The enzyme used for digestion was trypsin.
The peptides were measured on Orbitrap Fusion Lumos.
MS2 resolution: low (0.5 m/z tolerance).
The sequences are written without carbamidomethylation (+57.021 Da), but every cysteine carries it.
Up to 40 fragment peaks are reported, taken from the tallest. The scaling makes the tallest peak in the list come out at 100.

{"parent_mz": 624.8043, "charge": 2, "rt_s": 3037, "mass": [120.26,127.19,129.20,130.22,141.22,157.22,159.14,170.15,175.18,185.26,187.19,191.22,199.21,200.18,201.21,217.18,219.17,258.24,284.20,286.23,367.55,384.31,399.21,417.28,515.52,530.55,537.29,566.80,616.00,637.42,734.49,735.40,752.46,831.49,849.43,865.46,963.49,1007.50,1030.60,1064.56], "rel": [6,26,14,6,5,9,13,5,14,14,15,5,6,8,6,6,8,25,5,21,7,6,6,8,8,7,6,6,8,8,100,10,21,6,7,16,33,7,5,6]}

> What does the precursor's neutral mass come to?
It comes to 1247.594 Da, via (m/z − 1.00728) × 2.

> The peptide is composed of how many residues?
10 residues long.

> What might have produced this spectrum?
VWNDPGYLER (confidence 0.99)

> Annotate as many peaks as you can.
  734.49 y6
  963.49 y8
  258.24 a2
  286.23 b2
  175.18 y1
  159.14 Imm-W
  735.40 y6 M+1
  157.22 y1-H2O
  616.00 p-H2O++
  637.42 y5
  417.28 y3
  849.43 y7
  399.21 y3-H2O
  831.49 y7-H2O

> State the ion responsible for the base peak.
It is y6 at m/z 734.49: the last 6 residues (PGYLER), charge 1+.

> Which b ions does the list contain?
b2.